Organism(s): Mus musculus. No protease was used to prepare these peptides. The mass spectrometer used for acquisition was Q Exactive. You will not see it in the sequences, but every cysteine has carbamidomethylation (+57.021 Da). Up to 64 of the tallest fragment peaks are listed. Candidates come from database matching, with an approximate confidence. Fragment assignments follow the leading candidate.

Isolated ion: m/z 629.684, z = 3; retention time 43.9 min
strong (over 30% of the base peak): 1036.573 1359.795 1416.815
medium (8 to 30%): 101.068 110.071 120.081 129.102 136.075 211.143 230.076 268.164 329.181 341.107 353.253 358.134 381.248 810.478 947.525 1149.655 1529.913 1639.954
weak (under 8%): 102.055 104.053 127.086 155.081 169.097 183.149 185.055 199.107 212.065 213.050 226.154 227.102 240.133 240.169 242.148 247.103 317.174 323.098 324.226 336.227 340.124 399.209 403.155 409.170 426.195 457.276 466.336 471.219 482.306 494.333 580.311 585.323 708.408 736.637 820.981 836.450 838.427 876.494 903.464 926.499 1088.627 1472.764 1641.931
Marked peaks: y_4 (329.181), y_5 +K (457.276), y_8 +PKQ (810.478), y_10 +PE (1036.573), y_11 +L (1149.655), y_13 +PL (1359.795), y_14 +G (1416.815), y_15 +L (1529.913), b_2 +DN (230.076), b_3 +Q (358.134), b_4 +L (471.219), y_16-H2O (1639.954), b_2-H2O (212.065), b_2-NH3 (213.050), b_3-H2O (340.124), b_3-NH3 (341.107), internal GP-CO (127.086), internal GP (155.081), internal PA (169.097), internal PL-CO (183.149), internal PE-CO (199.107), internal PL (211.143), internal PK (226.154), internal PE (227.102), internal PAA (240.133), internal QL (242.148), internal LGP (268.164), internal PLL (324.226), internal LGPL (381.248), internal PKQK (482.306), internal PEPKQ (580.311), imm. E (102.055)
Proposed peptides:
1. DNQLGPLLPEPKQKPAAA: 0.99
PTMs: none | Formula: C84H139N23O26 | Calculated mass: 1886.0262 Da | Bonds covered: 9 of 17 | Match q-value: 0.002 | Protein match: Proline-rich acidic protein 1 (Prap1, Q80XD8) | Residues: 56-73 | Taxon: Mus musculus | Measured neutral mass: 1886.030 Da | Residues whose order the peaks leave open: D1-N2, P6-L7, P9-E10, P11-Q13, P15-A18